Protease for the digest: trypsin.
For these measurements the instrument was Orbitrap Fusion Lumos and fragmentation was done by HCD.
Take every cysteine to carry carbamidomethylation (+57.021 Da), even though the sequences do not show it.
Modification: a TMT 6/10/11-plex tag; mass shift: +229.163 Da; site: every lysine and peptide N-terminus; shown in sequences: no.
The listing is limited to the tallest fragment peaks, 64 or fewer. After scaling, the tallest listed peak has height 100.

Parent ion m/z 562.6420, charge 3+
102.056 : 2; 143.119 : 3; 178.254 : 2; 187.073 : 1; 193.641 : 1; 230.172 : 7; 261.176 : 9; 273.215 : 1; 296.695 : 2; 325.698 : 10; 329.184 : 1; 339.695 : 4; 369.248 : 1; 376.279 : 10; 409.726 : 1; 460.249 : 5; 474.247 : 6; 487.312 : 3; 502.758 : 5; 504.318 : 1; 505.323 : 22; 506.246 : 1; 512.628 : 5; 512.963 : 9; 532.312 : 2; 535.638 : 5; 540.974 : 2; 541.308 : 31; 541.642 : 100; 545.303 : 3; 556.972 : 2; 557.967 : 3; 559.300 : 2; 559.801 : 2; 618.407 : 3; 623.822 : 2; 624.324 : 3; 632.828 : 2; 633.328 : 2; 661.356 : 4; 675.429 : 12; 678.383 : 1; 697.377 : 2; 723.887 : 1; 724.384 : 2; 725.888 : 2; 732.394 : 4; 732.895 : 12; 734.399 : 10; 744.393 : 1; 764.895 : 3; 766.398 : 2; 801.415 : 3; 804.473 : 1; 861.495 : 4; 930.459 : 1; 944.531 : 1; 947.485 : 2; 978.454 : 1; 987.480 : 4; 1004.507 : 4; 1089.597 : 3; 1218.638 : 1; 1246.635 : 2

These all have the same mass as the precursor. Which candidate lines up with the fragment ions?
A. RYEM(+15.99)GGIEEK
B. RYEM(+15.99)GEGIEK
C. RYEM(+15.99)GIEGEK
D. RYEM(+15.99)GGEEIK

Answer: B (RYEM(+15.99)GEGIEK). Series b and y, matched ions: 7 for A, 10 for B, 7 for C and 7 for D.

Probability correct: 99%
Fragment matches:
376.279  y1
505.323  y2
618.407  y3
675.429  y4
804.473  y5
861.495  y6
193.641  b1++
678.383  b3
339.695  b3++
506.246  b6++
487.312  y2-H2O
944.531  y7-CH4SO
532.312  b2-NH3
661.356  b3-NH3
947.485  b6-CH4SO
1004.507  b7-CH4SO
1246.635  b9-CH4SO
541.308  p-CH4SO+++
102.056  immonium E
230.172  intact tag